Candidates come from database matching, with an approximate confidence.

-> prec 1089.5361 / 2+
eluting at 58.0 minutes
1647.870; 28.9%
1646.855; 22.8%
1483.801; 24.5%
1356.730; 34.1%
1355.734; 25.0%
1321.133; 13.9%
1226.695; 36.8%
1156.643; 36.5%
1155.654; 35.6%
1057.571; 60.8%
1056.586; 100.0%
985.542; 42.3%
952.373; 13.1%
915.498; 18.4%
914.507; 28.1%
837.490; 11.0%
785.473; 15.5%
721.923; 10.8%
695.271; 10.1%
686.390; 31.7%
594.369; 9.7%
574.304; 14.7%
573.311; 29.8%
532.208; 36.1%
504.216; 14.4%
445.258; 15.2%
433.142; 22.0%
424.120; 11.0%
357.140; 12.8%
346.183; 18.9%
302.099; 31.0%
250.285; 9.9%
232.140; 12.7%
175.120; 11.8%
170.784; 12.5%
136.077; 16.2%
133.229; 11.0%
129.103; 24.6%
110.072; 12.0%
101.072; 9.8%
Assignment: ADDMVYQEAVAAEVIQVNGR - 99%
Mods: none | Monoisotopic mass: 2177.0423 Da | Bond coverage: 17 of 19 | Taxon: Methanococcus maripaludis | Measured neutral mass: 2177.058 Da
Annotated peaks:
175.120 y1
232.140 y2
346.183 y3
445.258 y4
573.311 y5
686.390 y6
785.473 y7
914.507 y8
985.542 y9
1056.586 y10
1155.654 y11
1226.695 y12
1355.734 y13
1483.801 y14
1646.855 y15
302.099 b3
433.142 b4
532.208 b5
695.271 b6
952.373 b8
504.216 a5
101.072 imm Q
136.077 imm Y
1356.730 y13 iso1
1647.870 y15 iso1

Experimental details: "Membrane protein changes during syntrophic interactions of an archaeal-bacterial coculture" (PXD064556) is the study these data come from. Species listed for the study: Nitratidesulfovibrio vulgaris str. Hildenborough and Methanococcus maripaludis S2. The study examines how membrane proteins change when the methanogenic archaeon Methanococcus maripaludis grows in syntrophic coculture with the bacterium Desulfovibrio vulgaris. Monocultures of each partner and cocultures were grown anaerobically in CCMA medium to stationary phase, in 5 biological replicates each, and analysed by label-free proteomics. The sample: treatment: monoculture; material: whole cells; medium: CCMA medium, anaerobic, 37 °C; time: stationary phase. Protease: trypsin. Fragmentation by HCD; spectra measured on Orbitrap Exploris 480.